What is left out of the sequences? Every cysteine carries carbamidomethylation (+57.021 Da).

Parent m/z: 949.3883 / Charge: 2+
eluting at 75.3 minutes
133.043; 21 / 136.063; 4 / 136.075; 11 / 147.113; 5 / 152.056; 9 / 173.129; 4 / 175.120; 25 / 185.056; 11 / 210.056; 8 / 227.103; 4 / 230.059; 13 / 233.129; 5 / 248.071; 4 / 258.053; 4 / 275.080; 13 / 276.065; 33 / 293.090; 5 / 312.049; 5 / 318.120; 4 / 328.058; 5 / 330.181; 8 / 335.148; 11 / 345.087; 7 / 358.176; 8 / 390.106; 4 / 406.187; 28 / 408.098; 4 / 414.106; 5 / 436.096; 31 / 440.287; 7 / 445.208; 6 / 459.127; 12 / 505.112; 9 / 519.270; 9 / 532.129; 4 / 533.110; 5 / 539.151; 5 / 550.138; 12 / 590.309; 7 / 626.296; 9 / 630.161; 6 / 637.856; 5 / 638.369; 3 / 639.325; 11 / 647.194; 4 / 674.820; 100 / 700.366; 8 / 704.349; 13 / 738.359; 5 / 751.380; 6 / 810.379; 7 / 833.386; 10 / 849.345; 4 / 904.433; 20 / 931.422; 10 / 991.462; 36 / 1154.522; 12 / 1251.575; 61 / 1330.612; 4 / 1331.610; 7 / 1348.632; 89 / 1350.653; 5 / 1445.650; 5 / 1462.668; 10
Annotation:
674.820 → y12++
1348.632 → y12
1251.575 → y11
991.462 → y9
276.065 → b2
436.096 → b3
406.187 → y3
175.120 → y1
133.043 → a1
904.433 → y8
704.349 → y6
275.080 → internal-CN
550.138 → b4
1154.522 → y10
335.148 → y2
136.075 → imm Y
833.386 → y7
1462.668 → y13
519.270 → y4
626.296 → y11++
358.176 → internal-PPY
1331.610 → y12-NH3
590.309 → y5
630.161 → b5-NH3
445.208 → internal-PPYS
533.110 → b4-NH3
1445.650 → y13-NH3
390.106 → internal-DCN
532.129 → b4-H2O
248.071 → a2
318.120 → y2-NH3
258.053 → b2-H2O
647.194 → b5
1330.612 → y12-H2O
408.098 → a3
Best candidate: CDCNPPYSAENAIACR (confident, 99%)
Molecular formula: C75H116N24O28S3
Backbone bonds with an ion: 14 of 15
Protein: Putative phospholipase B-like 1 (Y37D8A.2, Q9XWV2)
Measured neutral mass: 1896.762 Da
Residues whose order the peaks leave open: C1-D2

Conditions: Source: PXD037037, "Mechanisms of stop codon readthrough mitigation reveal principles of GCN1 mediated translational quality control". Organisms in this study: Caenorhabditis elegans and Homo sapiens. Cleaved with trypsin. Tandem mass spectra were obtained on Q Exactive HF by means of HCD fragmentation.